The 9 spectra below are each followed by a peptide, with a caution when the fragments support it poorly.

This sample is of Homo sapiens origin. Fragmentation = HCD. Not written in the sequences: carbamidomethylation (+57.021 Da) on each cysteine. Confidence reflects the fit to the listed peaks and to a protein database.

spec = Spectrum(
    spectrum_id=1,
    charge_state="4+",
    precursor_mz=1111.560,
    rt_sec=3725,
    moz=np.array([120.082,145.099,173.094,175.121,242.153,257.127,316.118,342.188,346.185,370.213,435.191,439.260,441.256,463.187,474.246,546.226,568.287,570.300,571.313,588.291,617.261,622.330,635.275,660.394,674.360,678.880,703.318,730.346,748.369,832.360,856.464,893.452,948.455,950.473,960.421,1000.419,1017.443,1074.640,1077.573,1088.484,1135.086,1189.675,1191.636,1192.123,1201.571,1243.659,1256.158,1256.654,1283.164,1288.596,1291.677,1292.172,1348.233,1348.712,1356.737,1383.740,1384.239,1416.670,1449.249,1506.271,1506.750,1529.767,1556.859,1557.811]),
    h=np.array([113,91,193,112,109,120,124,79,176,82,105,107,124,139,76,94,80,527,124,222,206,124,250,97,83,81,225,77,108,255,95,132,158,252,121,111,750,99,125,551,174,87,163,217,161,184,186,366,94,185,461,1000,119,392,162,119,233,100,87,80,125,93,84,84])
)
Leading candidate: [Acetyl]-SPEKACSLAKTAFDEAIAELDTLNEESYKDSTLIMQLLR (0.90)
Neutral mass: 4442.211 Da
Peak identities: immonium F = 120.08 | y1 = 175.12 | y5 = 660.39 | y9 = 1074.64 | y18^2 = 1077.57 | y19^2 = 1135.09 | y10 = 1189.68 | y20^2 = 1191.64 | y33^3 = 1243.66 | y21^2 = 1256.16 | y21^2 M+1 = 1256.65 | y22-NH3^2 = 1283.16 | y22^2 = 1291.68 | y22^2 M+1 = 1292.17 | y23^2 = 1348.23 | y24^2 = 1383.74 | y24^2 M+1 = 1384.24 | b13-NH3 = 1416.67

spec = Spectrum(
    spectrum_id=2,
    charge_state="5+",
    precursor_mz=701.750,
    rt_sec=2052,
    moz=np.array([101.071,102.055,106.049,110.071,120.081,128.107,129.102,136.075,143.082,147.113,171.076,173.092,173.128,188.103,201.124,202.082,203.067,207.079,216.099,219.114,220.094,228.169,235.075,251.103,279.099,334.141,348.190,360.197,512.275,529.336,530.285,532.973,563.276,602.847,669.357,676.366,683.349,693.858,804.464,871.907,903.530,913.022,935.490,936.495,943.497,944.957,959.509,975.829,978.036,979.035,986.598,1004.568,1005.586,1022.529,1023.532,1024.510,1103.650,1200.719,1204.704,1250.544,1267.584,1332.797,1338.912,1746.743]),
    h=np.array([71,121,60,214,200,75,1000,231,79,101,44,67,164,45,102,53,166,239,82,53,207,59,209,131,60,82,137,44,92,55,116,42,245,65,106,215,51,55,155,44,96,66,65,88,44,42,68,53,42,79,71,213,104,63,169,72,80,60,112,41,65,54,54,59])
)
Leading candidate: M[Oxidation]SGNGRELGEYGFHEYTEVKTVTVKISQKNS (0.90)
Neutral mass: 3503.714 Da
Peak identities: immonium Q = 101.07 | immonium E = 102.06 | y1 = 106.05 | immonium H = 110.07 | immonium F = 120.08 | immonium Y = 136.08 | b2-CH4SO = 171.08 | internal-TV-CO = 173.13 | internal-SQ-CO = 188.10 | internal-TV = 201.12 | y2-H2O = 202.08 | y2-NH3 = 203.07 | a2 = 207.08 | internal-SQ = 216.10 | y2 = 220.09 | b2 = 235.08 | y3 = 348.19 | y5 = 563.28 | y11^2 = 602.85 | y6 = 676.37 | y7 = 804.46 | y8 = 903.53 | y16^2 = 913.02 | y9 = 1004.57 | y10 = 1103.65 | y11 = 1204.70 | y12 = 1332.80

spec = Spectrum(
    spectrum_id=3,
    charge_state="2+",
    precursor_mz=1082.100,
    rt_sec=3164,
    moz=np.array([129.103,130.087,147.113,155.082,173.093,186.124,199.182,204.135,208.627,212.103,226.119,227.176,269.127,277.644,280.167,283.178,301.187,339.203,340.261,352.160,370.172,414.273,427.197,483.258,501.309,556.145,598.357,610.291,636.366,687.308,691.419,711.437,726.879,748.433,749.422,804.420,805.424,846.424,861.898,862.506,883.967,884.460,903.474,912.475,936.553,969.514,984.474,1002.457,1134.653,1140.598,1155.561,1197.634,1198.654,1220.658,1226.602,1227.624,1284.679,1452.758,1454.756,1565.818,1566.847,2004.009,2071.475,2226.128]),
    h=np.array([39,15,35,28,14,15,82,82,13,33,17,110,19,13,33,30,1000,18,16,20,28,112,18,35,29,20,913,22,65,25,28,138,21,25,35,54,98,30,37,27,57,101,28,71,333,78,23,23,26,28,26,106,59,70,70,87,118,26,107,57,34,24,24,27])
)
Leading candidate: ILLGPNTGLSGGM[Oxidation]PGALPSLPGK (0.99)
Neutral mass: 2162.185 Da
Peak identities: y1-H2O = 129.10 | y1-NH3 = 130.09 | y1 = 147.11 | internal-GP = 155.08 | y2-H2O = 186.12 | a2 = 199.18 | y2 = 204.14 | internal-PN = 212.10 | internal-PGA = 226.12 | b2 = 227.18 | internal-GPN = 269.13 | y3-H2O = 283.18 | y3 = 301.19 | internal-PGAL = 339.20 | b3 = 340.26 | internal-GPNT = 370.17 | y4 = 414.27 | internal-PNTGL = 483.26 | y5 = 501.31 | y6 = 598.36 | b7-H2O = 691.42 | y7 = 711.44 | b8-H2O = 748.43 | b8-NH3 = 749.42 | b9-NH3 = 862.51 | y19^2 = 883.97 | y20-H2O^2 = 903.47 | y20^2 = 912.48 | y10 = 936.55 | y12 = 1140.60 | y13 = 1197.63 | y14-CH4SO = 1220.66 | b13 = 1227.62 | y14 = 1284.68 | b16 = 1452.76 | y16 = 1454.76 | b17 = 1565.82

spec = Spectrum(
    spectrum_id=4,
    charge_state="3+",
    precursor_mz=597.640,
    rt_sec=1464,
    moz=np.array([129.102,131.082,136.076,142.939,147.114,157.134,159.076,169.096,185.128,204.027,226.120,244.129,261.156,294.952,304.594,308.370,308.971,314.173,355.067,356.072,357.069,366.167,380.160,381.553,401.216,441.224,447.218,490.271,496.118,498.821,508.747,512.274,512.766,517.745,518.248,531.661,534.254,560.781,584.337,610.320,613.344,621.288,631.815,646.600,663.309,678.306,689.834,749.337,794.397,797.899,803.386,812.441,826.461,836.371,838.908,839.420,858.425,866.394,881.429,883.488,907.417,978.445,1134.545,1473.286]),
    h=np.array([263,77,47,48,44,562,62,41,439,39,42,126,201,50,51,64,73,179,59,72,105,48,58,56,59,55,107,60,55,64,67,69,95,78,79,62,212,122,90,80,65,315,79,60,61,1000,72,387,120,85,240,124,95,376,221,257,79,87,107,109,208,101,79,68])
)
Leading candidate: [Carbamyl]-LTKDRGVAASAGSSGENK (0.99)
Neutral mass: 1789.898 Da
Peak identities: a1 = 129.10 | y2^2 = 131.08 | y1 = 147.11 | internal-AS = 159.08 | y2-NH3 = 244.13 | y2 = 261.16 | y8-H2O^2 = 366.17 | y4 = 447.22 | y5 = 534.25 | y6 = 621.29 | y7 = 678.31 | y8 = 749.34 | y9 = 836.37 | y10 = 907.42 | y11 = 978.45 | y13 = 1134.55

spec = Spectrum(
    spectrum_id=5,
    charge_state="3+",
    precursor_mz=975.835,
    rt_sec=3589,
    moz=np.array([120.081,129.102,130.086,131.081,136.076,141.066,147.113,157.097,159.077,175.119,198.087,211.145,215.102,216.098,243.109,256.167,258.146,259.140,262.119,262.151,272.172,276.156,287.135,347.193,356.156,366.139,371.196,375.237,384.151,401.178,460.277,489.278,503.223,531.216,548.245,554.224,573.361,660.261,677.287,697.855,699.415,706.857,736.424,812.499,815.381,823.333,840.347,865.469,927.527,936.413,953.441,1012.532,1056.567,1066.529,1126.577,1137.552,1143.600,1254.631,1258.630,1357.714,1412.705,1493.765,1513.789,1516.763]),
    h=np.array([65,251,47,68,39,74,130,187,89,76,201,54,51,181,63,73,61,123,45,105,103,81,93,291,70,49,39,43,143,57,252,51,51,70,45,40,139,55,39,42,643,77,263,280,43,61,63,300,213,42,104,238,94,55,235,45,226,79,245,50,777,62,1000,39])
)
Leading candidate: [Carbamyl]-ELIPEYLNFIHGVVDSEDLPLNISR (0.99)
Neutral mass: 2924.483 Da
Peak identities: immonium F = 120.08 | internal-GV-CO = 129.10 | immonium Y = 136.08 | internal-GV = 157.10 | y1 = 175.12 | internal-IP = 211.15 | internal-VD = 215.10 | internal-GVV = 256.17 | a2 = 258.15 | internal-NF = 262.12 | y2 = 262.15 | y3 = 375.24 | y4 = 489.28 | b11-H2O^2 = 697.86 | y6 = 699.42 | y7 = 812.50 | y8 = 927.53 | y9 = 1056.57 | y10-NH3 = 1126.58 | y10 = 1143.60 | y11 = 1258.63 | y14 = 1513.79

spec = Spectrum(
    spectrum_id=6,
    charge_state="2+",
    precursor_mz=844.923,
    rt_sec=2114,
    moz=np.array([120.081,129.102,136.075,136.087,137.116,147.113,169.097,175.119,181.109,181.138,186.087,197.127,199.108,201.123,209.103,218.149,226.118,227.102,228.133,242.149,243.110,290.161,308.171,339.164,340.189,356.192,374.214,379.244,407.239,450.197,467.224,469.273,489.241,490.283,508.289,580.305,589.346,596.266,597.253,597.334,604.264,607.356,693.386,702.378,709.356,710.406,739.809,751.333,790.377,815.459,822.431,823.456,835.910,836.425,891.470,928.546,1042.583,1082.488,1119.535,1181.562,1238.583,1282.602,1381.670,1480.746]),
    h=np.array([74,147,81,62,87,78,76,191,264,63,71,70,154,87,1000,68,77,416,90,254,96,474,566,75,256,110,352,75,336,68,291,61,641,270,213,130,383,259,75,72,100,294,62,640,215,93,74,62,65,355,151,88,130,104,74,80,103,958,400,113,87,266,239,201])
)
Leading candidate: HAVVTVPAYFN[Deamidated]DAQR (0.99)
Neutral mass: 1687.831 Da
Peak identities: immonium F = 120.08 | immonium Y = 136.08 | internal-PA = 169.10 | y1 = 175.12 | a2 = 181.11 | internal-VP = 197.13 | internal-VT = 201.12 | b2 = 209.10 | b3-H2O = 290.16 | b3 = 308.17 | y3 = 374.21 | a4 = 379.24 | b4 = 407.24 | y4 = 489.24 | b5 = 508.29 | b6-H2O = 589.35 | y5 = 604.26 | b6 = 607.36 | y6 = 751.33 | parent-H2O^2 = 835.91 | y9 = 1082.49 | y10 = 1181.56 | y11 = 1282.60 | y12 = 1381.67 | y13 = 1480.75

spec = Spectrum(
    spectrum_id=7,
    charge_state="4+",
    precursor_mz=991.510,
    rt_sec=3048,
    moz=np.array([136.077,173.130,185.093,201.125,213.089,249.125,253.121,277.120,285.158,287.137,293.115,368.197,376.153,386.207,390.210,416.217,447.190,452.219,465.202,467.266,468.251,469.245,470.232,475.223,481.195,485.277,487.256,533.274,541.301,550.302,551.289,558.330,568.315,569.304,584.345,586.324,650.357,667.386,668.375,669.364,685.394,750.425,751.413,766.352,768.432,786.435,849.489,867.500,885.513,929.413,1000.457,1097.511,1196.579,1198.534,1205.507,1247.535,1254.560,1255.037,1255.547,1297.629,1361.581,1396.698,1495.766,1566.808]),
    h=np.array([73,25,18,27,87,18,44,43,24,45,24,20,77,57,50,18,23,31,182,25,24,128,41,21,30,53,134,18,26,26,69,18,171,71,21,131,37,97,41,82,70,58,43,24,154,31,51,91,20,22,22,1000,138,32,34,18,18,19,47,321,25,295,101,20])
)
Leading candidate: SSMVLTKMKEIAEAYLGKTVTN[Deamidated]AVVTVPAYFNDSQR (0.50) / SSMVLTKMKEIAEAYLGKTVTNAVVTVPAYFNDSQR at M+1 (0.35)
Deamidation and a 13C precursor both add about 1 Da.
Neutral mass: 3962.011 Da
Peak identities for the first candidate: immonium Y = 136.08 | internal-TV-CO = 173.13 | internal-TV = 201.13 | y4^2 = 253.12 | y3 = 390.21 | y6 = 766.35 | y7 = 929.41 | y8 = 1000.46 | y9 = 1097.51 | y10 = 1196.58 | y11 = 1297.63 | y12 = 1396.70 | y13 = 1495.77 | y14 = 1566.81

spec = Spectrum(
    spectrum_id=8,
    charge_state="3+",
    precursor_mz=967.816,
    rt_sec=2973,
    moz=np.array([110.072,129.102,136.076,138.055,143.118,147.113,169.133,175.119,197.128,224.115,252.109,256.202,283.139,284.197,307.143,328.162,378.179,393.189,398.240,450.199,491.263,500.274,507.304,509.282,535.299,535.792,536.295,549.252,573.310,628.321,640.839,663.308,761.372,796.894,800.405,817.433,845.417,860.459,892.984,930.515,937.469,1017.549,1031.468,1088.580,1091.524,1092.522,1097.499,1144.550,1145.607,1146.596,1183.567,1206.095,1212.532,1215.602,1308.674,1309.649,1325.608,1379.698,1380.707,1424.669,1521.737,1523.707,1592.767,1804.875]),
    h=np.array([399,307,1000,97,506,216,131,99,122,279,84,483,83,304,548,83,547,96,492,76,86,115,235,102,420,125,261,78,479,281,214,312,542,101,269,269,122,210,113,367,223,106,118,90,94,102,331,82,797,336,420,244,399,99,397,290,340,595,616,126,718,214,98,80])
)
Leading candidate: [Acetyl]-ILNHPGQISAGYSPVIDCHTAHIACK (0.90)
Neutral mass: 2900.426 Da
Peak identities: immonium H = 110.07 | y1-H2O = 129.10 | immonium Y = 136.08 | y1 = 147.11 | internal-PV-CO = 169.13 | internal-PV = 197.13 | internal-NH-CO = 224.12 | internal-NH = 252.11 | internal-PGQ = 283.14 | y2 = 307.14 | y3 = 378.18 | y4 = 491.26 | y9^2 = 549.25 | y5 = 628.32 | y11^2 = 663.31 | y13^2 = 761.37 | y7 = 800.41 | y8 = 937.47 | y9 = 1097.50 | b22^2 = 1206.10 | y10 = 1212.53 | y11 = 1325.61 | b13 = 1380.71 | y12 = 1424.67 | y13 = 1521.74

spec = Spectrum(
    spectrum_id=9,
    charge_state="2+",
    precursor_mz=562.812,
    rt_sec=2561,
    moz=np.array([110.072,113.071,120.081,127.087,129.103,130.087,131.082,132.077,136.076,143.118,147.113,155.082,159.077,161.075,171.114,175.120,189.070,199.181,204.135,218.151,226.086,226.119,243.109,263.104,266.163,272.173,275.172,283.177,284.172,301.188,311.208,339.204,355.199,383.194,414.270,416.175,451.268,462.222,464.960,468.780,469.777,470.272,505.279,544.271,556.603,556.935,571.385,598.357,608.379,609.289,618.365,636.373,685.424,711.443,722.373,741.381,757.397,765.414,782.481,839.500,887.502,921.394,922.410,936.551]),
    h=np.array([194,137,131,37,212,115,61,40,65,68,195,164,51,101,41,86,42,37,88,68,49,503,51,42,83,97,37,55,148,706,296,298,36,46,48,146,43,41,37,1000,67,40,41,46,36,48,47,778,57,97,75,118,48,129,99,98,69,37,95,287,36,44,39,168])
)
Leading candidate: GMPGALPSLPGK (0.99)
Neutral mass: 1123.609 Da
Peak identities: internal-PG-CO = 127.09 | y1-H2O = 129.10 | y1-NH3 = 130.09 | y1 = 147.11 | internal-PG = 155.08 | a2 = 161.08 | b2 = 189.07 | y2 = 204.14 | internal-PGA = 226.12 | y3-H2O = 283.18 | y3 = 301.19 | internal-PGAL = 339.20 | internal-SLPG = 355.20 | y4 = 414.27 | y10^2 = 468.78 | y6 = 598.36 | y7 = 711.44 | y8 = 782.48 | y9 = 839.50 | y10 = 936.55